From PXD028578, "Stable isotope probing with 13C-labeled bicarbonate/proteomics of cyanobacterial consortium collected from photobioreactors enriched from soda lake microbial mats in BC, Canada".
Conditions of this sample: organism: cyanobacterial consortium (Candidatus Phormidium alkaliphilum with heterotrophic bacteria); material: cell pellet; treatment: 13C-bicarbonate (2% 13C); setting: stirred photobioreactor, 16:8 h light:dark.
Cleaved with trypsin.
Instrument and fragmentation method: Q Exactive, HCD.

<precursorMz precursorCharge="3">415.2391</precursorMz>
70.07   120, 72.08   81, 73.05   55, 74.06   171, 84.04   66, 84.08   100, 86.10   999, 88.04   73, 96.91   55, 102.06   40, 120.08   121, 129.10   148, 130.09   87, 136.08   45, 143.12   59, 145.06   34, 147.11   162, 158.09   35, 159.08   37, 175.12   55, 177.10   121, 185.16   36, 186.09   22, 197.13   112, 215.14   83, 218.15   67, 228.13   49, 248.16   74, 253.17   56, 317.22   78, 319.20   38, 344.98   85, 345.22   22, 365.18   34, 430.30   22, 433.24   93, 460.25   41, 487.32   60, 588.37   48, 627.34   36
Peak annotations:
y(1)²⁺ 74.06
Imm-E-H2O 84.04
Imm-K-NH3 84.08
Imm-L/I 86.10
Imm-D 88.04
Imm-E 102.06
y(1)-H2O 129.10
y(1)-NH3 130.09
y(1) 147.11
NA-CO internal 158.09
NA internal 186.09
IN internal 228.13
y(2) 248.16
b(2)-NH3 253.17
y(3) 319.20
y(4) 433.24
b(5) 627.34
Hits:
1. LRLEDAINATK (prob. 45%)
2. LRIEDALNATK (prob. 45%)
I/L variants: identical fragment masses.
Neutral mass: 1242.695 Da